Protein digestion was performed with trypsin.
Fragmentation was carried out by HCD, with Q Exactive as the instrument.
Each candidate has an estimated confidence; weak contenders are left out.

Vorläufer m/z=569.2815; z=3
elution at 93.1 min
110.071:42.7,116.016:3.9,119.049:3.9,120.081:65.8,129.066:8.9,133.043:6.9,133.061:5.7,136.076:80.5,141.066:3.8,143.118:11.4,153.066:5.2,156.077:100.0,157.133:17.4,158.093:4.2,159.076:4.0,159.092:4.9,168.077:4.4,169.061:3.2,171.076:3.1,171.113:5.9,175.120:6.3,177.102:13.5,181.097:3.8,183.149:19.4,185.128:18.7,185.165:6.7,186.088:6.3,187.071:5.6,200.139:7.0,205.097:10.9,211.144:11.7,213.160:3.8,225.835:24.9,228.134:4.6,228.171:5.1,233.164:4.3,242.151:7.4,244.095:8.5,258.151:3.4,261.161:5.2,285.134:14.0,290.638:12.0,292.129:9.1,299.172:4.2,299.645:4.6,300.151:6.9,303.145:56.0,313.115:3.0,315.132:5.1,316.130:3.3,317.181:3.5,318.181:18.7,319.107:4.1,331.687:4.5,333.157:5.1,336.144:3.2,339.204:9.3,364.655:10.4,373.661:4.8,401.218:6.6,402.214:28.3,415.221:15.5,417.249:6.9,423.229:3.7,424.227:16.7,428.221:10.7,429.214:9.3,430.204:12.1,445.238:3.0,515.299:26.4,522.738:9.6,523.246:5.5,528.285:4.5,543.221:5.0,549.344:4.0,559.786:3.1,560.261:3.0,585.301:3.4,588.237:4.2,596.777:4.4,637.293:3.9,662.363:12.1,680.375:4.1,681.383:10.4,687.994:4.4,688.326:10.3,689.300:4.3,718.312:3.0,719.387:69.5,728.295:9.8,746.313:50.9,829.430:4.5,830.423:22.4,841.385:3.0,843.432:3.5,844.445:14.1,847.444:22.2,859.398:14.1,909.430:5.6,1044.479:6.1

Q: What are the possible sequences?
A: LADQC(+57.02)TGLQGFLVFH
Confidence: near certain, 99%
Other candidates: none

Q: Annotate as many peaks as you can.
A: 110.071 -> imm. H, 120.081 -> imm. F, 133.043 -> imm. C(cam), 141.066 -> int(TG-H2O), 143.118 -> int(GL-CO), 156.077 -> y1+, 157.133 -> a2+, 158.093 -> int(QG-CO), 159.076 -> int(TG), 171.113 -> int(GL), 177.102 -> int(GF-CO), 185.128 -> b2+, 185.165 -> int(LV-CO), 186.088 -> int(QG), 187.071 -> int(AD), 205.097 -> int(GF), 213.160 -> int(LV), 233.164 -> int(FL-CO), 242.151 -> int(LQ), 258.151 -> y4++, 261.161 -> int(FL), 285.134 -> y2-H2O+, 299.172 -> int(GLQ), 300.151 -> b3+, 303.145 -> y2+, 315.132 -> int(ADQ), 318.181 -> int(GFL), 319.107 -> int(C(+57.02)TG), 331.687 -> y5++, 333.157 -> int(QGF), 402.214 -> y3+, 417.249 -> int(GFLV), 424.227 -> y7++, 515.299 -> y4+, 588.237 -> b5+, 662.363 -> y5+, 689.300 -> b6+, 719.387 -> y6+, 728.295 -> b7-H2O+, 746.313 -> b7+, 830.423 -> y7-NH3+, 841.385 -> b8-H2O+, 847.444 -> y7+, 859.398 -> b8+, 1044.479 -> b10+

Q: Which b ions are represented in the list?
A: b2, b3, b5, b6, b7, b8 and b10.

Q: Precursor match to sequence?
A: Computed m/z 569.2837, giving -3.9 ppm error.

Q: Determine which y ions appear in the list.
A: y1, y2, y3, y4, y5, y6 and y7.